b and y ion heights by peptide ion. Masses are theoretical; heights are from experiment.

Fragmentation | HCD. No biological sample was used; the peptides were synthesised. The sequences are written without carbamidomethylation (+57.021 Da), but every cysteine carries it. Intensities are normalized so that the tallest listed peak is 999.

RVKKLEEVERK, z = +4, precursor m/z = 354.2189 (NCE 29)
147.113 143 y1
152.111 405 y2++
256.177 362 b2
256.687 519 b4++
266.166 475 y4++
303.214 360 y2
313.229 279 b5++
344.201 146 y8+++
384.272 758 b3
395.209 348 y6++
423.254 245 b10+++
432.257 999 y3
442.272 760 b7++
451.751 563 y7++
512.367 357 b4
515.798 218 y8++
531.325 613 y4
660.367 613 y5
789.410 468 y6
902.494 299 y7

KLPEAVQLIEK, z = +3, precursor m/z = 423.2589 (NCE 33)
147.113 999 y1
242.186 218 b2
251.665 31 y4++
276.155 435 y2
339.239 58 b3
389.239 415 y3
468.282 225 b4
502.324 433 y4
539.319 599 b5
630.382 371 y5
638.387 134 b6
729.451 66 y6
766.446 65 b7
800.488 32 y7

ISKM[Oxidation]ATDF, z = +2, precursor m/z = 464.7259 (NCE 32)
166.086 804 y1
201.123 146 b2
281.113 397 y2
324.673 14 b6++
329.218 64 b3
382.186 46 b7++
476.254 46 b4
547.291 71 b5
600.233 102 y5
648.339 81 b6
728.328 291 y6
763.365 176 b7
815.360 999 y7